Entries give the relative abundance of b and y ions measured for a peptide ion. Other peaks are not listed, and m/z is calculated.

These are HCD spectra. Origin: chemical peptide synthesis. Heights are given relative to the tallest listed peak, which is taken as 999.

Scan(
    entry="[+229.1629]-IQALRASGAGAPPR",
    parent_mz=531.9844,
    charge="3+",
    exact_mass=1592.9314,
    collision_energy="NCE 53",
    peaks=[
    (471.313,999,"b(2)"),
    (175.119,695,"y(1)"),
    (343.254,652,"b(1)"),
    (542.350,586,"b(3)"),
    (369.224,337,"y(3)"),
    (272.172,217,"y(2)"),
    (577.846,195,"b(10)++"),
    (513.817,163,"b(8)++"),
    (655.434,163,"b(4)"),
    (497.283,141,"y(5)"),
    (783.411,130,"y(9)"),
    (712.374,119,"y(8)"),
    (549.335,98,"b(9)++"),
    (625.342,98,"y(7)"),
    (406.271,87,"b(5)++"),
    (440.262,65,"y(4)"),
    (568.320,54,"y(6)"),
    (485.306,33,"b(7)++"),
    (626.349,33,"y(13)++")
]
)

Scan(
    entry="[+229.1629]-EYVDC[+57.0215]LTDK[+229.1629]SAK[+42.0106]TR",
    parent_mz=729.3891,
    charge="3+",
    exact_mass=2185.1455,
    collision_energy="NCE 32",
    peaks=[
    (481.303,999,"y(6)++"),
    (725.898,829,"y(10)++"),
    (736.371,519,"b(4)"),
    (175.119,290,"y(1)"),
    (359.213,270,"b(1)"),
    (914.477,260,"y(13)++"),
    (1006.524,220,"b(13)++"),
    (1225.561,210,"b(8)"),
    (522.276,200,"b(2)"),
    (621.345,160,"b(3)"),
    (791.913,140,"b(9)++"),
    (832.946,130,"y(12)++"),
    (896.402,130,"b(5)"),
    (835.429,120,"b(10)++"),
    (870.948,120,"b(11)++"),
    (783.411,110,"y(11)++"),
    (589.341,100,"y(8)++"),
    (538.817,70,"y(7)++"),
    (956.000,70,"b(12)++"),
    (517.309,60,"y(4)"),
    (604.341,60,"y(5)"),
    (961.599,50,"y(6)"),
    (276.167,40,"y(2)")
]
)

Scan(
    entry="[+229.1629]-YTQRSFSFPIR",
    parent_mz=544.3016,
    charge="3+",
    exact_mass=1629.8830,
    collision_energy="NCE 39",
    peaks=[
    (175.119,999,"y(1)"),
    (623.825,569,"b(8)++"),
    (550.290,360,"b(7)++"),
    (619.356,300,"y(5)"),
    (385.256,250,"y(3)"),
    (853.457,190,"y(7)"),
    (672.351,180,"b(9)++"),
    (728.893,170,"b(10)++"),
    (494.281,160,"b(2)"),
    (389.724,150,"b(4)++"),
    (393.234,150,"b(1)"),
    (532.324,120,"y(4)"),
    (766.425,120,"y(6)"),
    (622.340,100,"b(3)"),
    (288.203,70,"y(2)"),
    (433.240,50,"b(5)++"),
    (619.836,50,"y(10)++"),
    (569.312,40,"y(9)++"),
    (1099.573,30,"b(7)"),
    (193.132,20,"y(3)++")
]
)

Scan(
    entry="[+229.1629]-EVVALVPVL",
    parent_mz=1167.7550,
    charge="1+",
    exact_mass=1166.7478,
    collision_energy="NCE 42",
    peaks=[
    (359.213,999,"b(1)"),
    (557.350,909,"b(3)"),
    (458.281,899,"b(2)"),
    (628.387,799,"b(4)"),
    (741.471,90,"b(5)"),
    (231.170,60,"y(2)"),
    (328.223,20,"y(3)")
]
)

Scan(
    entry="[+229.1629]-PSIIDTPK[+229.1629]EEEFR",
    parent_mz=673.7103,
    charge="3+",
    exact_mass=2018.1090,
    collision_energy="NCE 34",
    peaks=[
    (632.840,999,"y(8)++"),
    (322.187,549,"y(2)"),
    (755.450,519,"b(5)"),
    (849.472,280,"b(11)++"),
    (175.119,210,"y(1)"),
    (527.339,160,"b(3)"),
    (582.317,100,"y(7)++"),
    (784.950,100,"b(10)++"),
    (923.006,100,"b(12)++"),
    (414.255,90,"b(2)"),
    (451.230,80,"y(3)"),
    (580.273,80,"y(4)"),
    (640.423,80,"b(4)"),
    (720.429,80,"b(9)++"),
    (655.908,50,"b(8)++"),
    (746.896,50,"y(10)++"),
    (690.354,40,"y(9)++"),
    (846.954,40,"y(12)++"),
    (856.498,40,"b(6)"),
    (1163.626,30,"y(7)"),
    (709.315,20,"y(5)"),
    (803.438,20,"y(11)++"),
    (1264.673,20,"y(8)"),
    (1379.700,20,"y(9)")
]
)

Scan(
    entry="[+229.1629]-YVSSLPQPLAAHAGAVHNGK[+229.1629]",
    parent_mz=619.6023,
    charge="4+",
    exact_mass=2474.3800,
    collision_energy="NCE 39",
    peaks=[
    (666.366,999,"b(4)"),
    (779.450,919,"b(5)"),
    (736.420,689,"y(13)++"),
    (547.340,430,"y(3)"),
    (684.399,390,"y(4)"),
    (560.315,330,"y(9)++"),
    (631.352,330,"y(11)++"),
    (911.526,310,"y(7)"),
    (433.297,280,"y(2)"),
    (982.563,240,"y(8)"),
    (579.334,220,"b(3)"),
    (492.302,200,"b(2)"),
    (393.234,180,"b(1)"),
    (342.703,170,"y(4)++"),
    (491.785,170,"y(8)++"),
    (595.833,170,"y(10)++"),
    (783.467,150,"y(5)"),
    (491.283,120,"y(13)+++"),
    (687.894,120,"y(12)++"),
    (1004.561,120,"b(7)"),
    (376.276,100,"y(1)"),
    (854.505,70,"y(6)"),
    (456.267,60,"y(7)++"),
    (1119.622,60,"y(9)"),
    (392.237,40,"y(5)++"),
    (421.237,30,"y(11)+++"),
    (782.938,30,"b(13)++"),
    (848.976,30,"y(15)++"),
    (373.879,20,"y(9)+++"),
    (458.932,20,"y(12)+++"),
    (811.449,20,"b(14)++"),
    (846.967,20,"b(15)++"),
    (1190.659,20,"y(10)"),
    (397.558,10,"y(10)+++"),
    (1356.772,10,"b(11)")
]
)

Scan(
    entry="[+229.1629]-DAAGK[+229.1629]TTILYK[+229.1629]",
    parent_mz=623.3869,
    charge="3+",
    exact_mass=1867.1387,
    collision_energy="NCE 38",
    peaks=[
    (376.276,999,"y(1)"),
    (552.327,949,"b(7)++"),
    (608.869,939,"b(8)++"),
    (539.339,889,"y(2)"),
    (665.411,869,"b(9)++"),
    (345.197,859,"b(1)"),
    (652.423,829,"y(3)"),
    (762.482,500,"y(10)++"),
    (416.234,370,"b(2)"),
    (501.803,330,"b(6)++"),
    (451.279,310,"b(5)++"),
    (746.942,300,"b(10)++"),
    (487.271,280,"b(3)"),
    (765.507,270,"y(4)"),
    (691.445,220,"y(8)++"),
    (726.963,190,"y(9)++"),
    (967.603,190,"y(6)"),
    (866.555,180,"y(5)"),
    (544.293,120,"b(4)"),
    (662.934,80,"y(7)++"),
    (1329.814,50,"b(9)"),
    (1103.646,40,"b(7)"),
    (1216.730,40,"b(8)"),
    (901.551,30,"b(5)"),
    (1002.598,20,"b(6)")
]
)

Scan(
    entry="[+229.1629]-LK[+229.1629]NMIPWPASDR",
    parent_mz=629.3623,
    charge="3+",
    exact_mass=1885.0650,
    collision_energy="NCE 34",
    peaks=[
    (529.843,999,"b(5)++"),
    (473.301,789,"b(4)++"),
    (828.400,440,"y(7)"),
    (175.119,260,"y(1)"),
    (545.268,250,"y(5)"),
    (671.409,130,"b(7)++"),
    (407.781,120,"b(3)++"),
    (414.704,60,"y(7)++"),
    (578.370,50,"b(6)++"),
    (856.484,50,"b(11)++"),
    (1058.680,50,"b(5)"),
    (350.760,40,"b(2)++"),
    (343.254,30,"b(1)"),
    (731.347,30,"y(6)"),
    (945.596,30,"b(4)"),
    (273.138,20,"y(5)++"),
    (772.416,20,"y(11)++"),
    (941.484,20,"y(8)"),
    (377.178,10,"y(3)"),
    (448.215,10,"y(4)"),
    (755.454,10,"b(9)++"),
    (814.555,10,"b(3)")
]
)

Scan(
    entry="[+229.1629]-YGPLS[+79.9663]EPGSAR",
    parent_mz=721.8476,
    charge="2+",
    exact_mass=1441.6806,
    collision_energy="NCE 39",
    peaks=[
    (487.262,999,"y(5)"),
    (175.119,539,"y(1)"),
    (393.234,440,"b(1)"),
    (450.255,370,"b(2)"),
    (660.392,110,"b(4)"),
    (246.156,60,"y(2)"),
    (547.308,60,"b(3)"),
    (616.305,50,"y(6)"),
    (333.188,30,"y(3)"),
    (390.210,20,"y(4)")
]
)

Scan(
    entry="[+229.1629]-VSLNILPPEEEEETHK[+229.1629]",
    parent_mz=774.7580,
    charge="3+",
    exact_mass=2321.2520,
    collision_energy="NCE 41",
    peaks=[
    (643.398,999,"b(4)"),
    (756.482,480,"b(5)"),
    (376.276,340,"y(1)"),
    (513.335,190,"y(2)"),
    (529.355,190,"b(3)"),
    (869.566,170,"b(6)"),
    (614.382,130,"y(3)"),
    (416.271,120,"b(2)"),
    (727.354,110,"y(10)++"),
    (329.239,90,"b(1)"),
    (743.425,90,"y(4)"),
    (1453.701,80,"y(10)"),
    (678.828,70,"y(9)++"),
    (1356.648,60,"y(9)"),
    (257.171,40,"y(2)++"),
    (872.468,30,"y(5)"),
    (1130.553,30,"y(7)"),
    (307.695,20,"y(3)++"),
    (1259.595,20,"y(8)")
]
)

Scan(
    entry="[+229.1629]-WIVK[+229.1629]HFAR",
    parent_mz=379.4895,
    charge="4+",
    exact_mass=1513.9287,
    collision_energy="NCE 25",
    peaks=[
    (493.334,999,"b(4)++"),
    (444.274,480,"y(5)++"),
    (175.119,460,"y(1)"),
    (393.224,460,"y(3)"),
    (529.334,430,"b(2)"),
    (265.645,300,"y(4)++"),
    (416.250,180,"b(1)"),
    (246.156,140,"y(2)"),
    (561.863,110,"b(5)++"),
    (374.911,90,"b(5)+++"),
    (635.397,80,"b(6)++"),
    (628.402,60,"b(3)"),
    (296.519,50,"y(5)+++"),
    (550.351,50,"y(7)++")
]
)

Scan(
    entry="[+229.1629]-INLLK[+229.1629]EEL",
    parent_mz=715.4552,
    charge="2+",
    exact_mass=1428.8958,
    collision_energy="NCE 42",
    peaks=[
    (457.297,999,"b(2)"),
    (343.254,819,"b(1)"),
    (570.381,689,"b(3)"),
    (683.465,430,"b(4)"),
    (747.445,360,"y(4)"),
    (860.529,200,"y(5)"),
    (1087.656,200,"y(7)"),
    (585.387,180,"b(6)++"),
    (520.865,160,"b(5)++"),
    (649.908,120,"b(7)++"),
    (973.613,90,"y(6)"),
    (487.310,60,"y(6)++"),
    (132.102,20,"y(1)")
]
)